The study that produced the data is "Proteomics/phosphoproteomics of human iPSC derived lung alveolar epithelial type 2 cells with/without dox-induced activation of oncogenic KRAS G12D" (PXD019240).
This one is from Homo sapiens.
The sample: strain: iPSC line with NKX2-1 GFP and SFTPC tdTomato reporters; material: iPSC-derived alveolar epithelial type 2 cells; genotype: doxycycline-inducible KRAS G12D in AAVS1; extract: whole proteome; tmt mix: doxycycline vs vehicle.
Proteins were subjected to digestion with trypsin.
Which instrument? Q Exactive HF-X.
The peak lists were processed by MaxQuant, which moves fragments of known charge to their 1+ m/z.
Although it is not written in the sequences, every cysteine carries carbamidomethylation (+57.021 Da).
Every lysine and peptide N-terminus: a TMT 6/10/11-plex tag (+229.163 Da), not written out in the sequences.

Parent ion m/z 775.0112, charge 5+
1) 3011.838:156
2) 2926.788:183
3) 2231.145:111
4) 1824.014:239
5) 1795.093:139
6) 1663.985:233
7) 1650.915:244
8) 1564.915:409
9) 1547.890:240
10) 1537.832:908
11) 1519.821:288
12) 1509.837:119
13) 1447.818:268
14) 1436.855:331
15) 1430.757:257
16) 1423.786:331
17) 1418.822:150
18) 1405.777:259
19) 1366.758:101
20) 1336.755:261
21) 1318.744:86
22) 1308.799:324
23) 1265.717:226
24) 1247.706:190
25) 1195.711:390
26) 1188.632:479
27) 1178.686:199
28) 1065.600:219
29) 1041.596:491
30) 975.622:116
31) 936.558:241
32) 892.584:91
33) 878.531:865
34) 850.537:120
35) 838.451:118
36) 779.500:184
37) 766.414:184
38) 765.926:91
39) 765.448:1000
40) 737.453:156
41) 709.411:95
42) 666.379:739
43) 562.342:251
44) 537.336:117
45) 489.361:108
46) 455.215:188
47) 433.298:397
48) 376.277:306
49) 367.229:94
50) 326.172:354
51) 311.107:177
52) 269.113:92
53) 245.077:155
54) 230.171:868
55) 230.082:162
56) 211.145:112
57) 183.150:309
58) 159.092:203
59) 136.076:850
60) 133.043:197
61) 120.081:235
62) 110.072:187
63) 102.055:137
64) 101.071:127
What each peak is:
m/z 101.07: Q immonium
m/z 102.06: E immonium
m/z 110.07: H immonium
m/z 120.08: F immonium
m/z 133.04: C(cam) immonium
m/z 136.08: Y immonium
m/z 183.15: PI-28 internal
m/z 211.15: PI internal
m/z 230.17: intact tag
m/z 245.08: DE internal
m/z 311.11: YM(+15.99) internal
m/z 326.17: PID internal
m/z 367.23: b1
m/z 376.28: y1
m/z 433.30: y2
m/z 455.22: EPID internal
m/z 537.34: b3
m/z 562.34: y3
m/z 666.38: b4
m/z 709.41: y4
m/z 737.45: a5
m/z 765.45: b5
m/z 838.45: y5
m/z 850.54: a6
m/z 878.53: b6
m/z 1041.60: b7
m/z 1178.69: y6-17
m/z 1188.63: b8
m/z 1195.71: y6
m/z 1308.80: y7
m/z 1366.76: b10-64
m/z 1430.76: b10
m/z 1436.86: y8
m/z 1547.89: y9-17
m/z 1564.92: y9
m/z 1663.99: y10
m/z 1824.01: y11
m/z 2231.15: y14
Candidates:
  HGLEVIYM(+15.99)IEPIDEYCVQQLKEFEGK [0.99]
Formula: C167[13C]12H279N36[15N]3O51S2
Mass error: +0.1 ppm
Intensity explained: 69%
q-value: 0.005
Source protein: Heat shock protein HSP 90-alpha (HSP90AA1, P07900)
Measured neutral mass: 3870.020 Da
Residues the ladder does not order: G2-L3, I9-E10, P11-I12, D13-Y15